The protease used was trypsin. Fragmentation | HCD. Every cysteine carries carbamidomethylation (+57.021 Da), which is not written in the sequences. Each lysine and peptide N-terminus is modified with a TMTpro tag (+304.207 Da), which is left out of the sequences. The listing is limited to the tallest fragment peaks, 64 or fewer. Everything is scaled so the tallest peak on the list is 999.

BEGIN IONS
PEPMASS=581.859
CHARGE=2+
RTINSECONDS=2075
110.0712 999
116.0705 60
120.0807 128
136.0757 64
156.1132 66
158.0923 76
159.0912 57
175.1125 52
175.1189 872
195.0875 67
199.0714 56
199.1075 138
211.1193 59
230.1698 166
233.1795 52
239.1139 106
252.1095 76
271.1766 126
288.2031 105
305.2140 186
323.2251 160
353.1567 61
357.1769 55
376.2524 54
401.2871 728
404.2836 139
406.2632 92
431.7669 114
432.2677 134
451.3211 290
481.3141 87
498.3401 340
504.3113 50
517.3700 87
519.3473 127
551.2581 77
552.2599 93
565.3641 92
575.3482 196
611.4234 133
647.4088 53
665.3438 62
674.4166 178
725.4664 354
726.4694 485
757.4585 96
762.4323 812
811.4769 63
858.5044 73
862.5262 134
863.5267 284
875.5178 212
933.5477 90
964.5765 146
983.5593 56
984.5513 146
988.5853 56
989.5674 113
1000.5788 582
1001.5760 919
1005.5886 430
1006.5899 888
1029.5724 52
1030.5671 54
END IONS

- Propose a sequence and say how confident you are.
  {"TLQDIIR": "99%"}

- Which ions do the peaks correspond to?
  m/z 158.0923: y1-NH3
m/z 175.1189: y1
m/z 271.1766: y2-NH3
m/z 288.2031: y2
m/z 305.2140: tag ion
m/z 357.1769: int(LQD)
m/z 401.2871: y3
m/z 406.2632: b1
m/z 519.3473: b2
m/z 647.4088: b3
m/z 757.4585: y6
m/z 762.4323: b4
m/z 875.5178: b5

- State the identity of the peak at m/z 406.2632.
  That's b1 at m/z 406.2632, in other words the first residue (T), charge 1+.

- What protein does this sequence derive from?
  Glycogen phosphorylase, muscle form (Pygm, Q9WUB3), residues 304 to 310 (shared; other genes: 2).